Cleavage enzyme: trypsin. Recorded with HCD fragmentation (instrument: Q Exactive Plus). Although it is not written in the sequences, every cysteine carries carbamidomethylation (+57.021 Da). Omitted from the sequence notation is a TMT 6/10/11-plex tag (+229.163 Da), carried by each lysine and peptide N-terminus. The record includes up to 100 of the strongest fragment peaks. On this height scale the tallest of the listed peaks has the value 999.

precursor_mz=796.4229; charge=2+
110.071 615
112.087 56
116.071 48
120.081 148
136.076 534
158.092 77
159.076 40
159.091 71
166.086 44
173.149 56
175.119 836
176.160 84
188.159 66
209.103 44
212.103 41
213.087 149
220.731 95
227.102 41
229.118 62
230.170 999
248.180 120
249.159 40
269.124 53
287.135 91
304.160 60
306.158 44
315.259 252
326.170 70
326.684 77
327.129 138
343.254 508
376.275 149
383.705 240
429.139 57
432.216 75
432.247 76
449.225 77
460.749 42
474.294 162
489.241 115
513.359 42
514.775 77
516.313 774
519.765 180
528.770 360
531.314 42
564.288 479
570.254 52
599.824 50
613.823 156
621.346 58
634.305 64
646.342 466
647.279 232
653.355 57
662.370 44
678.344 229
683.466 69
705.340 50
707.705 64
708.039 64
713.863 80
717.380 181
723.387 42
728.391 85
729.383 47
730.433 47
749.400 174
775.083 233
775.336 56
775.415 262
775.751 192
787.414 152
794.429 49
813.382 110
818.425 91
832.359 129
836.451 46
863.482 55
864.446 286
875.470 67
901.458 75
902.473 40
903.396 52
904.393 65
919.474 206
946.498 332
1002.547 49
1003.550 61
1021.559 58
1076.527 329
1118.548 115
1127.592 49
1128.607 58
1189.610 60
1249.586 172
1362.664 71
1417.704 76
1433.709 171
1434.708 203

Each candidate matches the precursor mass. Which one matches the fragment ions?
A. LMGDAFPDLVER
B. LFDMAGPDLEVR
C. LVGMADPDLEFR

Pick A, LMGDAFPDLVER. Matched fragment ions of the b and y series: 15 for A, 9 for B and 4 for C.

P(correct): 0.99
Labelled peaks:
m/z 230.170: intact tag
m/z 175.119: y1
m/z 516.313: y4
m/z 343.254: b1
m/z 646.342: b4
m/z 946.498: y8
m/z 1076.527: b8
m/z 864.446: b6
m/z 315.259: a1
m/z 717.380: b5
m/z 1249.586: y11
m/z 474.294: b2
m/z 787.414: parent-18^2+
m/z 120.081: immonium F
m/z 1118.548: y10
m/z 287.135: y2-17
m/z 728.391: y6
m/z 158.092: y1-17
m/z 326.170: int. PDL
m/z 1189.610: b9
m/z 304.160: y2
m/z 112.087: immonium R-17
m/z 836.451: a6
m/z 531.314: b3
Probably mixed in: LYDQIGTYLDAAGPMDQER [z=3] - y3 432.216, b3 621.346, b4 749.400, y6 775.336, y7 832.359, y8 903.396